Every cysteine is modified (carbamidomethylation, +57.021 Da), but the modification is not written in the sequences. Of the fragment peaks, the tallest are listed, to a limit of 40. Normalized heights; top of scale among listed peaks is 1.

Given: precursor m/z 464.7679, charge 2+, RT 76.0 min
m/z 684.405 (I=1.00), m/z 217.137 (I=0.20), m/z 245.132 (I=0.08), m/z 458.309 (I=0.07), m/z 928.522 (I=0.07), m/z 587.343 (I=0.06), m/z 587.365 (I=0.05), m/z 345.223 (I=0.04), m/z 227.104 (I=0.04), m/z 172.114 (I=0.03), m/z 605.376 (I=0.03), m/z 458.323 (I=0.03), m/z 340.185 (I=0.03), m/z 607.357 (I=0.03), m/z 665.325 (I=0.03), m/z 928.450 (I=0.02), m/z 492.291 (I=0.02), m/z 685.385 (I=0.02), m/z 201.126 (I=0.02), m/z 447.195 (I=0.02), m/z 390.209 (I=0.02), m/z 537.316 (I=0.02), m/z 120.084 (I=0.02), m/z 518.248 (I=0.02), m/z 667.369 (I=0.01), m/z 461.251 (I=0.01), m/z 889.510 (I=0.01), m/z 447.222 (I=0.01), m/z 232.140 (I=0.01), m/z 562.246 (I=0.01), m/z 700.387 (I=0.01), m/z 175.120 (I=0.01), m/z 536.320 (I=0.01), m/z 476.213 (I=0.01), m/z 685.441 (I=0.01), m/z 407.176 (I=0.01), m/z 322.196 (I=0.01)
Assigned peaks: 684.405 [y6], 217.137 [a2], 245.132 [b2], 458.309 [y4], 345.223 [y3], 227.104 [int(PE)], 340.185 [int(IPE)], 667.369 [y6-NH3], 232.140 [y2], 175.120 [y1]
Possible peptides:
#1 MIPELIGR	confident
Molecular formula: C41H73N11O11S
Theoretical neutral mass: 927.5212 Da
Share of listed intensity explained: 71%
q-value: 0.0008
Protein's organism: Fasciola hepatica
Order not shown by the fragments: M1-I2, P3-E4

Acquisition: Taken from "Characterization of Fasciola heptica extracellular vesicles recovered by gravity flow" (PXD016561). Derived from Fasciola hepatica. The study characterises the protein cargo of extracellular vesicles released in vitro by adult Fasciola hepatica and isolated by a gravity flow dialysis method, comparing it with vesicles from differential centrifugation, and tests their immunomodulatory effects on murine dendritic cells. The deposited data are a shotgun proteomics identification of the gravity-flow vesicles. Experimental condition: material: extracellular vesicles from excretory-secretory products; time: adult stage, 5 h culture; extract: gravity flow dialysis isolation. Proteolysis was carried out with trypsin.